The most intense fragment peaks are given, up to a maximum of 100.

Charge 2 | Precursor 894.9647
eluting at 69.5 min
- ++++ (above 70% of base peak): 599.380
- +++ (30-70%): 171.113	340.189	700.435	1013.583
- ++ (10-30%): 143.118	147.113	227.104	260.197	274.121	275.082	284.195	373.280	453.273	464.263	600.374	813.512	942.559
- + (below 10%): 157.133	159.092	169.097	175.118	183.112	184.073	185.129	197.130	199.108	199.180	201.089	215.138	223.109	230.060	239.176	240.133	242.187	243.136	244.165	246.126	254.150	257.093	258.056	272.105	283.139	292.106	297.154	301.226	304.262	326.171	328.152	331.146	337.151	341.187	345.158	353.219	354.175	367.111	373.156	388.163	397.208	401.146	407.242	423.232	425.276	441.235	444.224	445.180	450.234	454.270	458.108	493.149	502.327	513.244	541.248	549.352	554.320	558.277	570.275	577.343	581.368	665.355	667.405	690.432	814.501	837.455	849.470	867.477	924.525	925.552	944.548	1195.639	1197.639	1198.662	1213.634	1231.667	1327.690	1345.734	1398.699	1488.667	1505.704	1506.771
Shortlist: {"VALC(cam)NW(diox)AELTPELLK": "90%"}
Mods: carbamidomethylation on C4 and dioxidation on W6; Formula: C80H129N19O25S
Fragment matches: 143.118 [a2+]; 147.113 [y1+]; 157.133 [internal AL-CO]; 159.092 [immonium W]; 171.113 [b2+]; 185.129 [internal AL]; 197.130 [internal LT-H2O]; 199.108 [internal TP]; 201.089 [internal AE]; 215.138 [internal LT]; 227.104 [internal PE]; 242.187 [y2-H2O+]; 243.136 [internal EL]; 246.126 [internal LC(cam)-CO]; 260.197 [y2+]; 274.121 [internal LC(cam)]; 275.082 [internal C(cam)N]; 284.195 [b3+]; 328.152 [internal TPE]; 340.189 [internal PEL]; 345.158 [internal ALC(cam)]; 373.280 [y3+]; 441.235 [internal ELTP]; 444.224 [b4+]; 453.273 [internal PELL]; 493.149 [internal C(cam)NW(diox)]; 502.327 [y4+]; 541.248 [b5-NH3+]; 558.277 [b5+]; 581.368 [y5-H2O+]; 599.380 [y5+]; 700.435 [y6+]; 813.512 [y7+]; 924.525 [y8-H2O+]; 942.559 [y8+]; 1013.583 [y9+]; 1213.634 [y10-H2O+]; 1231.667 [y10+]; 1327.690 [y11-H2O+]; 1505.704 [y12+]

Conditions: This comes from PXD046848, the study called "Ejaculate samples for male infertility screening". This sample is of Homo sapiens origin. Experimental condition: material: spermatozoa; clinical group: healthy normozoospermic fertile. Enzymatic digestion was performed using trypsin. Spectrometer: Q Exactive HF.